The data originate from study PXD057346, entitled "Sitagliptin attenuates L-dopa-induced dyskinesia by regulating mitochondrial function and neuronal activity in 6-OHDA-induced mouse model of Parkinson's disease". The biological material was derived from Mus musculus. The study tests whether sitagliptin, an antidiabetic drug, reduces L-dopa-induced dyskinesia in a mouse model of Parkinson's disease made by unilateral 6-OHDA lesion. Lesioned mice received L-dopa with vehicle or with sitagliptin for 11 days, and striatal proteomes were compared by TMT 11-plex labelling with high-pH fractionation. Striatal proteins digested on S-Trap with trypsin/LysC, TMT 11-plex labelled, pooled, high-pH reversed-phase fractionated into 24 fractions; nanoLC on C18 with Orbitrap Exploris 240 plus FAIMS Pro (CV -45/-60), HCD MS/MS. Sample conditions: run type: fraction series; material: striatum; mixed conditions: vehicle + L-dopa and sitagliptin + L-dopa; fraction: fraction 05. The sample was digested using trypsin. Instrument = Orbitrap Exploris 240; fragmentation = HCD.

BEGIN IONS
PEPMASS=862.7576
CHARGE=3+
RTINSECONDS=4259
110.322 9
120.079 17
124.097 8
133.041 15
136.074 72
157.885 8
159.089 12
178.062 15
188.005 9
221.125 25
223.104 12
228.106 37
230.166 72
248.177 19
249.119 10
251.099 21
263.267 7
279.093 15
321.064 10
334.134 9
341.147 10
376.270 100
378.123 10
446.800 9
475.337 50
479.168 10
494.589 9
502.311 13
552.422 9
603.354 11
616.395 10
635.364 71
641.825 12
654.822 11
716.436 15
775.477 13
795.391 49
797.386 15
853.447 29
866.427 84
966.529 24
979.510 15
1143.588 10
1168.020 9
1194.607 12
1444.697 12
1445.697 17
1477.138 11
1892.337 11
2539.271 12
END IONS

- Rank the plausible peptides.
  - YSTSGK(+229.16)ITFDDYIAC(+57.02)C(+57.02)VK(+229.16), probability 99%

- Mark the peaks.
  376.270 y1, 475.337 y2, 635.364 y3, 795.391 y4, 866.427 y5, 979.510 y6, 251.099 b2, 853.447 b6, 966.529 b7, 1444.697 b11, 334.134 b3-18, 223.104 a2, 221.125 int TF-28, 249.119 int TF, 279.093 int DY, 321.064 int C(+57.02)C(+57.02), 378.123 int FDD, 479.168 int TFDD, 502.311 int SGK(+229.16), 603.354 int TSGK(+229.16), 120.079 immonium F, 133.041 immonium C(cam), 136.074 immonium Y, 230.166 whole tag, 1445.697 b11+i

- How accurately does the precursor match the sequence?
  The theoretical value, m/z 862.7710, yields a relative error of -15.5 ppm.

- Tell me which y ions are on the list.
  y1, y2, y3, y4, y5 and y6.

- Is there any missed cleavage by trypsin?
  Yes, 1: after K6.